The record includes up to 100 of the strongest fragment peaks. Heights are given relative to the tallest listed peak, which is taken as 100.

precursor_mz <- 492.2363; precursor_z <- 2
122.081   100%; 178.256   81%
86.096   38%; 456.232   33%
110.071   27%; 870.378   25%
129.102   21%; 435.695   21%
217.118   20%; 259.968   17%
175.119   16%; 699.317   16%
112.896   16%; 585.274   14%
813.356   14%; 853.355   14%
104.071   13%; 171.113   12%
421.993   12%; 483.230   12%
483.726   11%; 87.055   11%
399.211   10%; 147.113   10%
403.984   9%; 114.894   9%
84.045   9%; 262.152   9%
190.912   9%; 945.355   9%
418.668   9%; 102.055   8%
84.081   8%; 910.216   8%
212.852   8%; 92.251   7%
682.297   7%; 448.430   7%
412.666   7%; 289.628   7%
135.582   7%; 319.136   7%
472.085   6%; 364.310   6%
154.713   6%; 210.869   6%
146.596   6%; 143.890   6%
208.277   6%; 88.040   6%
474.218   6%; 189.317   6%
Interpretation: LGNNEGHSR (prob. 99%)
Calculated monoisotopic mass: 982.4581 Da | Error: -0.0 ppm | Intensity explained: 38% | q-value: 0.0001 | Observed mass: 982.458 Da | Order taken from the database: N4-E5
What each peak is: {"immonium E-H2O": 84.045, "immonium L/I": 86.096, "immonium N": 87.055, "immonium E": 102.055, "immonium H": 110.071, "b2": 171.113, "y1": 175.119, "y2": 262.152, "y3": 399.211, "y8 2+": 435.695, "y4": 456.232, "prec-H2O 2+": 483.230, "prec-NH3 2+": 483.726, "y6-NH3": 682.297, "y6": 699.317, "y7": 813.356, "y8-NH3": 853.355, "y8": 870.378}

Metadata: Species sampled: Homo sapiens. Protease used: trypsin. Instrument and fragmentation method: Orbitrap Fusion Lumos, HCD.